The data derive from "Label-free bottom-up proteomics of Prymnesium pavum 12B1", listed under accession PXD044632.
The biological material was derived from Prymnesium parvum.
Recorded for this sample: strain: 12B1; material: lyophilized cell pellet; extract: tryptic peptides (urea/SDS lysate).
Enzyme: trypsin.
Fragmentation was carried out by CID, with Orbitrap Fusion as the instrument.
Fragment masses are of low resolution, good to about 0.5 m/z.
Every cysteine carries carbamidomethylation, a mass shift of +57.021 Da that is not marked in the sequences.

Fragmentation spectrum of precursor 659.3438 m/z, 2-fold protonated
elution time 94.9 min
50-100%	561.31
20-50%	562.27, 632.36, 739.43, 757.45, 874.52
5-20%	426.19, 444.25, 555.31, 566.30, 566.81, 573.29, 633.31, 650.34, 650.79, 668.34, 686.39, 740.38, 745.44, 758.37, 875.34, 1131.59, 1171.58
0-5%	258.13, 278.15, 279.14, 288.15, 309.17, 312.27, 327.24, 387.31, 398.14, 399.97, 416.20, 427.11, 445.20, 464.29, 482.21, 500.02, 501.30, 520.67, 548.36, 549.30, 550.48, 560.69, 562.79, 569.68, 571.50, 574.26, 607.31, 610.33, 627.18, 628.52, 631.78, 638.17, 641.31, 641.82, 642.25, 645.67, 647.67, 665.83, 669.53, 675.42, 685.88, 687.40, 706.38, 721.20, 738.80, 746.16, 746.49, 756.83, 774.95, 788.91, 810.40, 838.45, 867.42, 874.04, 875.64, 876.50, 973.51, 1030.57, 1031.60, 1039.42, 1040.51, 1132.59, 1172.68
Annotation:
561.31  y4
632.36  y5 +A
745.44  y6 +L
874.52  y7 +E
973.51  y8 +V
1030.57  y9 +G
1131.59  y10 +T
566.30  y10(2+)
444.25  b5
573.29  b6 +E
686.39  b7 +L
757.45  b8 +A
1040.51  b10 +PW
1171.58  b11 +M
327.24  b4-H2O
426.19  b5-H2O
555.31  b6-H2O
668.34  b7-H2O
739.43  b8-H2O
416.20  a5
650.34  prec-H2O(2+)
427.11  b5-H2O isotope
445.20  b5 isotope
562.27  y4 isotope
574.26  b6 isotope
633.31  y5 isotope
669.53  b7-H2O isotope
687.40  b7 isotope
740.38  b8-H2O isotope
758.37  b8 isotope
875.34  y7 isotope
1031.60  y9 isotope
1132.59  y10 isotope
1172.68  b11 isotope
Potential peptides:
1) SVTGVELAPWMK: very high, 99%
Formula: C60H96N14O17S; Calculated monoisotopic mass: 1316.6799 Da; Error: -5.2 ppm; Share of listed intensity explained: 82%; Bond coverage: 9 of 11; Taxon: Prymnesium parvum; Observed mass: 1316.673 Da; Order not shown by the fragments: S1-V2, P9-W10